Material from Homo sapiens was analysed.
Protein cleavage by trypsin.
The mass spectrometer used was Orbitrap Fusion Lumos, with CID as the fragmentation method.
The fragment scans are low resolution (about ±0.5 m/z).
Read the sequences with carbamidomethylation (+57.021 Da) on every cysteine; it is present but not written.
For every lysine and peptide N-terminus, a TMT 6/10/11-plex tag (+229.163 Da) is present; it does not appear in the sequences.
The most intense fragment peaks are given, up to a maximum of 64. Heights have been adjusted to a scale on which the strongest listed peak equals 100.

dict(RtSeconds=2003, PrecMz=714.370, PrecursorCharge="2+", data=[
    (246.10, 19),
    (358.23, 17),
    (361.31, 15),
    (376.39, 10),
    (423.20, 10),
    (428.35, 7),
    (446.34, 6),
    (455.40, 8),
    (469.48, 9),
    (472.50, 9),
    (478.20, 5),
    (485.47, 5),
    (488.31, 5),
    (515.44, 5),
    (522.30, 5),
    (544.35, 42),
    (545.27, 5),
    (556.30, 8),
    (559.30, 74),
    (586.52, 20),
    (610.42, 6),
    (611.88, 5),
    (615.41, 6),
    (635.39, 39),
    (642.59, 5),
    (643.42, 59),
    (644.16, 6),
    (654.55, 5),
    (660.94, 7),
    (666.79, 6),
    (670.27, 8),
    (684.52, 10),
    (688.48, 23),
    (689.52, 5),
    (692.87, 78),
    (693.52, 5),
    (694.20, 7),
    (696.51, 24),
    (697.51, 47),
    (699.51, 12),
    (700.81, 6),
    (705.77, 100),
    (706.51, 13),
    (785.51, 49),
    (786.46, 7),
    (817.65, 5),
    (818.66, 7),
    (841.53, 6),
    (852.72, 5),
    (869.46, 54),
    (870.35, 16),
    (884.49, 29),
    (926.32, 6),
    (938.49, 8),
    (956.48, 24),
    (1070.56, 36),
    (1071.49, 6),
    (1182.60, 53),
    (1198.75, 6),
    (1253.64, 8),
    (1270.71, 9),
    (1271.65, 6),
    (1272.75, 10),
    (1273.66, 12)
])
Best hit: QGEVPESPEAR
Certainty: 0.99
Other candidates: none close
Modifications: only the fixed ones
Elemental formula: C57[13C]4H99N16[15N]O22
Monoisotopic mass: 1426.7255 Da
Explained intensity: 58%
Backbone bonds with an ion: 8 of 10
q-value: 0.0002
Order not fixed by the main ion series: G2-E3, P8-E9
Peak annotations:
246.10 y2
559.30 y5
688.48 y6
785.51 y7
884.49 y8
1070.56 y10
358.23 b1
544.35 b3
643.42 b4
869.46 b6
956.48 b7
1182.60 b9
1253.64 b10
670.27 y6-H2O
938.49 b7-H2O
615.41 a4
841.53 a6
705.77 p-H2O++
545.27 b3 isotope
689.52 y6 isotope
786.46 y7 isotope
870.35 b6 isotope
1071.49 y10 isotope